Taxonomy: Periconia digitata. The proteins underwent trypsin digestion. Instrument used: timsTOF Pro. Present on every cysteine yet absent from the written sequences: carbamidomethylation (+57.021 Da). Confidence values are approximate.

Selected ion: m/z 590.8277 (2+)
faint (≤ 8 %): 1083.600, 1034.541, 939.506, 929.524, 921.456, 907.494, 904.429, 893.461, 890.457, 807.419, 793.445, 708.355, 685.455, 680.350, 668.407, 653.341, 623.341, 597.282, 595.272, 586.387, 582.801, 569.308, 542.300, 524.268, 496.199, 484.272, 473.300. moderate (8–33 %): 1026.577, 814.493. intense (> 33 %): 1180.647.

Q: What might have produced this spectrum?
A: PGPDEVLVNIK 99%

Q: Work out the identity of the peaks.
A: y4 (473.300) | b5 (496.199) | y10++ (542.300) | y5 (586.387) | b6 (595.272) | internal-PDEVLV (653.341) | y6 (685.455) | b7 (708.355) | b8 (807.419) | y7 (814.493) | a9 (893.461) | b9-NH3 (904.429) | b9 (921.456) | y8 (929.524) | y9 (1026.577) | b10 (1034.541) | y10 (1083.600) | prec (1180.647)

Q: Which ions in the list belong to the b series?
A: b5, b6, b7, b8, b9 and b10.

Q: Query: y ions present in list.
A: y4, y5, y6, y7, y8, y9 and y10.

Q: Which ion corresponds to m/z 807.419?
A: That's b8 at m/z 807.419, in other words the first 8 residues (PGPDEVLV), charge 1+.